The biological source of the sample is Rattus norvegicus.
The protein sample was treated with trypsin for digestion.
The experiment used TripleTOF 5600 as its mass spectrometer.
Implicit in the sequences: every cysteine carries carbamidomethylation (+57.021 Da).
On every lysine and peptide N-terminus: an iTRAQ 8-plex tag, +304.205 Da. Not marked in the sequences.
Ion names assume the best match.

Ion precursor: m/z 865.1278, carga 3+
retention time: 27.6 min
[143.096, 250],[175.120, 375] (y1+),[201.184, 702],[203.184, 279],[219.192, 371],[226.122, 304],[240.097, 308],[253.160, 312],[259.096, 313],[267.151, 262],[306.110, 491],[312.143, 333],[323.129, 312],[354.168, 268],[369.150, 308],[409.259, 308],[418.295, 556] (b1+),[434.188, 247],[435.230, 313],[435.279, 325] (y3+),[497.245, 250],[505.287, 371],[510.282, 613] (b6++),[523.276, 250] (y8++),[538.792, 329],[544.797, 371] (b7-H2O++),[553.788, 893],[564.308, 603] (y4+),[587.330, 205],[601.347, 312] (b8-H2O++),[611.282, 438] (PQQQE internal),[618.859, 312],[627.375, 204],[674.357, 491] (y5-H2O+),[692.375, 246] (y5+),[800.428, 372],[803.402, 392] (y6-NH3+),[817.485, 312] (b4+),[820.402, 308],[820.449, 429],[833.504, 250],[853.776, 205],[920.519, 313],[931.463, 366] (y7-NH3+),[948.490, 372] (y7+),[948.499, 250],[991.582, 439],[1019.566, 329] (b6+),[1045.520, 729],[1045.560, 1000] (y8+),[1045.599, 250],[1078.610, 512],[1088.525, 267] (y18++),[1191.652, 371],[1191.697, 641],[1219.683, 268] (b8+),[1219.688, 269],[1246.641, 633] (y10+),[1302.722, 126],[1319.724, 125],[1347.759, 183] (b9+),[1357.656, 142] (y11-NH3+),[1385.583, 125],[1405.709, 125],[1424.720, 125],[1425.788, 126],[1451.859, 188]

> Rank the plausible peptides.
IRENMASLQSNPQQQELFR
Certainty: 99%
Could also be: none in contention

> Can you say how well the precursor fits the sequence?
A theoretical m/z of 865.1201 puts the error at +8.9 ppm.

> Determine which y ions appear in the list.
y1, y3, y4, y5, y7, y8, y10 and y18.

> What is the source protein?
Very long-chain specific acyl-CoA dehydrogenase, mitochondrial (Acadvl, P45953), residues 614 to 632.

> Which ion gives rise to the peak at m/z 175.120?
The ion y1+ gives the peak at m/z 175.120; it corresponds to the last residue (R), charge 1+.